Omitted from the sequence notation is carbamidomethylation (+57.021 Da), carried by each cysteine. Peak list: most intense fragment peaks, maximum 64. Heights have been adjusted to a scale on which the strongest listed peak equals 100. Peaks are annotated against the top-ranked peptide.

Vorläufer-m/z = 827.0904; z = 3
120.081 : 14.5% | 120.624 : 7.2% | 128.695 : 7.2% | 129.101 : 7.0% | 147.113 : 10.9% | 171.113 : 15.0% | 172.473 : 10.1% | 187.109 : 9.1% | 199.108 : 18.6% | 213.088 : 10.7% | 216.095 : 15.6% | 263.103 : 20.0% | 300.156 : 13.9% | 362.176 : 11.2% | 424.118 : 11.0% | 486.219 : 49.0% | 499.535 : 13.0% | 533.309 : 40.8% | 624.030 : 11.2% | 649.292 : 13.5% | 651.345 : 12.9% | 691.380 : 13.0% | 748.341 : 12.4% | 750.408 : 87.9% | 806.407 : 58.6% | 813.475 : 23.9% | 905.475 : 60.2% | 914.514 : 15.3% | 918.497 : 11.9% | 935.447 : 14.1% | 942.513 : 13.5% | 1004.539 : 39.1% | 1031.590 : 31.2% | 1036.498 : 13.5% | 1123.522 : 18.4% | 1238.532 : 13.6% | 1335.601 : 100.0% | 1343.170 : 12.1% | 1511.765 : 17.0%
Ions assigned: 213.088 [int PD], 300.156 [b3], 651.345 [b6], 691.380 [y6], 750.408 [b7], 806.407 [y7], 918.497 [b9], 935.447 [y8], 1031.590 [b10], 1036.498 [y9], 1123.522 [y10], 1238.532 [y11], 1335.601 [y12]
ID: GEIITHVPAIIPDSTEDTLTNSR (very strong, 98%)
PTMs: none | Chemical formula: C106H175N29O39 | Calculated mass: 2478.2602 Da | Share of listed intensity explained: 46% | Backbone bonds with an ion: 12 of 22 | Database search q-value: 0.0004 | From protein: Transcription factor AP-4 (LOC113497378, A0A7E5VWL8) | Position in protein: 131-153 | Species: Trichoplusia ni | Measured neutral mass: 2478.249 Da

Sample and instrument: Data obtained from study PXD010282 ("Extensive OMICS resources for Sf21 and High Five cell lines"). Species in the dataset: Spodoptera frugiperda and Trichoplusia ni. Proteins were cut into peptides with trypsin. Fragments with a clear isotope pattern were recalculated as singly charged ions.